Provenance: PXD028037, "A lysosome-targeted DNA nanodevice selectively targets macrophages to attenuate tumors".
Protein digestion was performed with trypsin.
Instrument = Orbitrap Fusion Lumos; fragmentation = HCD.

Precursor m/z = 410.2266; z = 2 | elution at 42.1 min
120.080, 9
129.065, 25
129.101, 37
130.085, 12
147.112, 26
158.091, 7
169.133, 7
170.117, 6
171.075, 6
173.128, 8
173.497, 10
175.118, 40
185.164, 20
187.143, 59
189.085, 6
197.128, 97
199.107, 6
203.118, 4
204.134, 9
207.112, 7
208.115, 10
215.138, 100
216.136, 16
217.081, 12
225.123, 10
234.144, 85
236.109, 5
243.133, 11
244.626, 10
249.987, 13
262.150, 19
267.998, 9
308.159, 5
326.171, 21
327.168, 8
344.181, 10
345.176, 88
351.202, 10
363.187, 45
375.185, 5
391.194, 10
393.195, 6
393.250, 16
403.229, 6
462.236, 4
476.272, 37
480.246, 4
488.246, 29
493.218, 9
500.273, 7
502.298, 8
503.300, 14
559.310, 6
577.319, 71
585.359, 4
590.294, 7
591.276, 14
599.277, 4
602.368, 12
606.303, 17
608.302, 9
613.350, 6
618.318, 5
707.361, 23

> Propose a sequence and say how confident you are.
EITLESK
Estimated confidence: confident, 99%

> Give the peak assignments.
129.101 y1-H2O, 130.085 y1-NH3, 147.112 y1, 189.085 internal-ES-CO, 215.138 a2, 216.136 y2-H2O, 217.081 internal-ES, 225.123 b2-H2O, 234.144 y2, 243.133 b2, 326.171 b3-H2O, 344.181 b3, 345.176 y3-H2O, 363.187 y3, 476.272 y4, 559.310 y5-H2O, 577.319 y5

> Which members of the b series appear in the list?
b2 and b3.

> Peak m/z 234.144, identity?
The identity of the m/z 234.144 peak is y2: the last 2 residues (SK), charge 1+.

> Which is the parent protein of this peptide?
Ubiquitin-like-conjugating enzyme ATG3 (Atg3, Q9CPX6), residues 125 to 131.